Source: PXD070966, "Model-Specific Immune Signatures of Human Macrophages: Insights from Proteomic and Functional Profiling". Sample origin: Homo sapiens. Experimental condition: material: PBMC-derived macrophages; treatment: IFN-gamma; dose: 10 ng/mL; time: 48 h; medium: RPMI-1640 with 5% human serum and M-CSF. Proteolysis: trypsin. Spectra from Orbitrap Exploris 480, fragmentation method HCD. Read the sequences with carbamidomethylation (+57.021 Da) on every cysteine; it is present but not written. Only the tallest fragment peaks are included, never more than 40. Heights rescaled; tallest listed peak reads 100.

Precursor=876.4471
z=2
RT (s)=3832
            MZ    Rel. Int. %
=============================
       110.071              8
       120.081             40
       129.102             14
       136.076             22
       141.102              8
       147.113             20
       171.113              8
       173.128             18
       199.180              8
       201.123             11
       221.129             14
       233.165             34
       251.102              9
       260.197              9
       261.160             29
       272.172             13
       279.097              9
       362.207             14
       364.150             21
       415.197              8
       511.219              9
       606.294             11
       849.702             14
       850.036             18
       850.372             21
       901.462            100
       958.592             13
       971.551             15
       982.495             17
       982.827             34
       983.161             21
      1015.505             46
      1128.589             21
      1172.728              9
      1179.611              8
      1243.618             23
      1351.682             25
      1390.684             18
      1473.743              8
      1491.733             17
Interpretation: LFTFDLNPSDDNILK
Probability: 99%
Monoisotopic mass: 1750.8778 Da
Mass error: +1.1 ppm
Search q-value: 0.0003
From protein: Plexin-D1 (PLXND1, Q9Y4D7)
Species: Homo sapiens
Precursor neutral mass: 1750.880 Da
Order not shown by the fragments: L1-F2, P8-I13
Marked peaks:
| m/z | ion |
|---|---|
| 147.11 | y1 |
| 260.20 | y2 |
| 901.46 | y8 |
| 1015.51 | y9 |
| 1128.59 | y10 |
| 1243.62 | y11 |
| 1390.68 | y12 |
| 1491.73 | y13 |
| 261.16 | b2 |
| 362.21 | b3 |
| 129.10 | y1-H2O |
| 606.29 | b5-H2O |
| 233.17 | a2 |
| 364.15 | int TFD |
| 511.22 | int FTFD |
| 120.08 | imm. F |